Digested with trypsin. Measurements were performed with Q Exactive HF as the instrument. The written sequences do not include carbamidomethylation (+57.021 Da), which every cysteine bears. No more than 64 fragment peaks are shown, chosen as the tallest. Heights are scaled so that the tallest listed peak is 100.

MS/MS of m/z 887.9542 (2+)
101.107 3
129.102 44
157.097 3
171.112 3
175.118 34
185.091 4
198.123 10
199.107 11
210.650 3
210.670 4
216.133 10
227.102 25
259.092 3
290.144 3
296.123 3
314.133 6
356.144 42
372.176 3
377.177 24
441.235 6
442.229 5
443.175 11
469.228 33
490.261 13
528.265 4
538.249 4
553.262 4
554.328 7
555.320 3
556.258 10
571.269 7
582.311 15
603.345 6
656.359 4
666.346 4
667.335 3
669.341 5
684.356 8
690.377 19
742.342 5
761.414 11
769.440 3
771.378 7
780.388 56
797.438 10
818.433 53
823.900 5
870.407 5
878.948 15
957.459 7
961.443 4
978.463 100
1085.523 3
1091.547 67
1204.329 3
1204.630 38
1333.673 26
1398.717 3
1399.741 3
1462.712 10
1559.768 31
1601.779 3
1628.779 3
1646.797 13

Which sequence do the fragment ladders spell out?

The precursor m/z of 887.9542 at charge 2+ translates to a neutral mass of 1773.894 Da.

y series, read from the C-terminus, starting from water plus a proton (19.018):
y1 175.118: +156.100 = R
y2 290.144: +115.026 = D
y3 377.177: +87.033 = S
y4 490.261: +113.084 = L/I
y5 603.345: +113.084 = L/I
y6 690.377: +87.032 = S
y7 761.414: +71.037 = A
y8 818.433: +57.019 = G
y9 978.463: +160.030 = C(+57.02)
y10 1091.547: +113.084 = L/I
y11 1204.630: +113.083 = L/I
y12 1333.673: +129.043 = E
y13 1462.712: +129.039 = maybe E
y14 1559.768: +97.056 = P
y15 1646.797: +87.029 = S
Remainder from the last y ion to MH+: 128.10 = K

Reading the b ions from the N-terminus, with a proton (1.007) as the start:
b2 216.133: +215.126 = a gap that fits K + S (order open)
b4 442.229: +226.096 = a gap that fits E + P (order open)
b5 571.269: +129.040 = E
b6 684.356: +113.087 = L/I
b7 797.438: +113.082 = L/I
b8 957.459: +160.021 = C(+57.02)
b ion 1085.523: +128.064 = a gap that fits Q, or A + G (order open)
b ion 1398.717: +313.194 = a gap (residues unknown)
The gap from the last b ion to the whole peptide (MH+, less water) is 358.17, which corresponds to a gap (residues unknown)

Sequence with mass gaps: KSP[129.039 Da]ELLCGASLLSDR. Mass does not tell L from I, so L stands for either.

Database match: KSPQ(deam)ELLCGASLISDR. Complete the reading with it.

- Q(deam): calculated 129.043, observed 129.039
The peptide's calculated mass is 1773.893 Da.

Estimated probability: 99%
Labelled peaks: 101.107 -> a1; 157.097 -> int. SP-CO; 175.118 -> y1; 185.091 -> int. SP; 198.123 -> b2-H2O; 199.107 -> b2-NH3; 216.133 -> b2; 227.102 -> int. PQ(deam); 259.092 -> int. Q(deam)E; 290.144 -> y2; 296.123 -> int. SPQ(deam)-H2O; 314.133 -> int. SPQ(deam); 356.144 -> int. PQ(deam)E; 372.176 -> int. Q(deam)EL; 377.177 -> y3; 442.229 -> b4; 443.175 -> int. SPQ(deam)E; 469.228 -> int. PQ(deam)EL; 490.261 -> y4; 553.262 -> b5-H2O; 571.269 -> b5; 582.311 -> int. PQ(deam)ELL; 603.345 -> y5; 656.359 -> a6; 666.346 -> b6-H2O; 667.335 -> y12²⁺; 684.356 -> b6; 690.377 -> y6; 742.342 -> int. PQ(deam)ELLC; 761.414 -> y7; 769.440 -> a7; 771.378 -> y14-H2O²⁺; 780.388 -> y14²⁺; 797.438 -> b7; 818.433 -> y8; 823.900 -> y15²⁺; 878.948 -> parent-H2O²⁺; 957.459 -> b8; 961.443 -> y9-NH3; 978.463 -> y9; 1085.523 -> b10; 1091.547 -> y10; 1204.630 -> y11; 1333.673 -> y12; 1398.717 -> b13; 1462.712 -> y13; 1559.768 -> y14; 1628.779 -> y15-H2O; 1646.797 -> y15